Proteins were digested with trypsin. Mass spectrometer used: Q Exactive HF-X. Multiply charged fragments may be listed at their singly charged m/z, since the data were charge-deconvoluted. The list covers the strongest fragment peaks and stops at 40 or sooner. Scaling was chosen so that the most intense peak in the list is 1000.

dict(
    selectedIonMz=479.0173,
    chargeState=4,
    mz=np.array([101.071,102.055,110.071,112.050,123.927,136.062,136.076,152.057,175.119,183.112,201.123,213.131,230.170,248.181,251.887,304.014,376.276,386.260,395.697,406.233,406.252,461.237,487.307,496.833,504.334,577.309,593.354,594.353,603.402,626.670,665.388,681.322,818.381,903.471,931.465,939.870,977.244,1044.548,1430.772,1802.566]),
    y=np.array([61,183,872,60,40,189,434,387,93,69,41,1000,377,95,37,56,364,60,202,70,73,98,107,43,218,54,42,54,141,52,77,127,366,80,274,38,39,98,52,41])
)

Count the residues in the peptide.
Its length is 12 residues.

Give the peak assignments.
- y(1) +K[TMT6plex], 376.276
- y(2) +Q, 504.334
- y(3) +V, 603.402
- b(2) +[TMT6plex]-AC[Carbamidomethyl], 461.237
- b(4) +YG, 681.322
- b(5) +H, 818.381
- b(6) +L, 931.465
- b(7) +L, 1044.548
- y(2)-NH3, 487.307
- a(6), 903.471
- Imm-Q, 101.071
- Imm-E, 102.055
- Imm-H, 110.071
- Imm-Y, 136.076
- whole tag, 230.170

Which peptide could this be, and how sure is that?
1) [TMT6plex]-AC[Carbamidomethyl]YGHLLHEVQK[TMT6plex] [99%]

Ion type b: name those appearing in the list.
b2, b4, b5, b6 and b7.